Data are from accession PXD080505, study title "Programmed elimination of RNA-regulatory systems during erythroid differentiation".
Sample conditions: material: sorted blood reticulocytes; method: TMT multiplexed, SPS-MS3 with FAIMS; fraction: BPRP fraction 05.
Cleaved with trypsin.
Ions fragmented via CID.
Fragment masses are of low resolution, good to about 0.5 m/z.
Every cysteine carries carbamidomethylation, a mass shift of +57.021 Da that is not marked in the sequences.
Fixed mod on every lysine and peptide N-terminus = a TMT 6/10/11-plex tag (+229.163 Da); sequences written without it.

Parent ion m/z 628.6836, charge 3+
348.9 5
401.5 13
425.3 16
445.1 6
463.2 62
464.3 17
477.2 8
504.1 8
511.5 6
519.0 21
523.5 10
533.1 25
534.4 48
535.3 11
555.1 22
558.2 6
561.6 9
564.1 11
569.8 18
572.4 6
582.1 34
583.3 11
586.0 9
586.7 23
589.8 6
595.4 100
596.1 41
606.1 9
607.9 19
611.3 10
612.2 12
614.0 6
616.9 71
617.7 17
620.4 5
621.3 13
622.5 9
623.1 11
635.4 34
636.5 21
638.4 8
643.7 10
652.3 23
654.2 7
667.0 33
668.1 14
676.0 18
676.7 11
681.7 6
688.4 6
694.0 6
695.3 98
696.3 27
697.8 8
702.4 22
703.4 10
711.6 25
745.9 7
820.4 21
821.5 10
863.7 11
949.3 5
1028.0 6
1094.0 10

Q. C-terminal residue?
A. K, lysine.

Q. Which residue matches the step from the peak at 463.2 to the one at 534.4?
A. The residue mass of alanine (A) is 71.0, which matches the gap of 71.2.

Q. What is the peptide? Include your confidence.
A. NTHLPGSQGQTASK
Match probability: 98%
Could also be: n/a

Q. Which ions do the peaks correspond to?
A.
- b6++, 425.3
- y2, 463.2
- y2 isotope, 464.3
- y3, 534.4
- y3 isotope, 535.3
- b3, 582.1
- b3 isotope, 583.3
- y10++, 595.4
- y4, 635.4
- y11++, 652.3
- b11-H2O++, 667.0
- b11++, 676.0
- b4, 695.3
- b4 isotope, 696.3
- b12-H2O++, 702.4
- b12++ or y12-H2O++, 711.6
- b13-H2O++, 745.9
- y6, 820.4
- y6 isotope, 821.5

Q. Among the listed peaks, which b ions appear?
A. b3, b4, b6 and b11.